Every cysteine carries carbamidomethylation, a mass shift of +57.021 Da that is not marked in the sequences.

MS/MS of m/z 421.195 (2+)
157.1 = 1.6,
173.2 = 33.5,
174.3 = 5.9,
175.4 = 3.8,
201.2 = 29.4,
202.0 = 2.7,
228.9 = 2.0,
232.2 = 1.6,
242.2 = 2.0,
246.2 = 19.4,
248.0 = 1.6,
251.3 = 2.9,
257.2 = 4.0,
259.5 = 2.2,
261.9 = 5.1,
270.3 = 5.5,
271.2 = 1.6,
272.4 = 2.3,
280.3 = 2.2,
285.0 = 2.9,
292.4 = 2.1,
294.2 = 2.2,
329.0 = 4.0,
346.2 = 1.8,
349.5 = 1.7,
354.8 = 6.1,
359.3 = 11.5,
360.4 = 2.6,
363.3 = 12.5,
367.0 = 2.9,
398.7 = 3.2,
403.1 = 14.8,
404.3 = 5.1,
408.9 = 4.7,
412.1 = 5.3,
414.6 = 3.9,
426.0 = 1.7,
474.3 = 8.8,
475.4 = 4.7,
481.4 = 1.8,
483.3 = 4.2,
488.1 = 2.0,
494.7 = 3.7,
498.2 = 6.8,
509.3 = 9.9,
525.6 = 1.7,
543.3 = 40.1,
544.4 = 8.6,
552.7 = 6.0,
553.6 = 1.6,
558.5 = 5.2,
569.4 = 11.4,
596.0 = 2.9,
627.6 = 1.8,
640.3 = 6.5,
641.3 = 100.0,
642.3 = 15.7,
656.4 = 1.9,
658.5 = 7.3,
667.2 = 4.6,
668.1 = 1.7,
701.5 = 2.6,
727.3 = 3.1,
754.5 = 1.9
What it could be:
  SLS[Phospho]DIAR, probability 0.85
  SLS[Phospho]DLAR, probability 0.15
Mass alone cannot separate the I and L versions.
Calculated mass: 840.3742 Da
Explained intensity: 63%
Precursor neutral mass: 840.375 Da
Stretches of unproven order: S1-L2
Assigned peaks for the leading candidate: 173.2 (a2), 201.2 (b2), 246.2 (y2), 270.3 (b3-H3PO4), 359.3 (y3), 360.4 (y3 M+1), 474.3 (y4), 483.3 (b4), 498.2 (b5-H3PO4), 543.3 (y5-H3PO4), 544.4 (y5-H3PO4 M+1), 569.4 (b6-H3PO4), 641.3 (y5), 642.3 (y5 M+1), 656.4 (y6-H3PO4), 667.2 (b6), 668.1 (b6 M+1)

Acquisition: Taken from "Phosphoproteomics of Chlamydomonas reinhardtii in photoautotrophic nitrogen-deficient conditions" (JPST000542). Experimental condition: organism: Chlamydomonas reinhardtii; material: cells; medium: photoautotrophic, nitrogen-deficient, air with 5% CO2. Digestion of the proteins employed trypsin. Spectra were acquired on LTQ Orbitrap. Fragment tolerance: 0.5 m/z.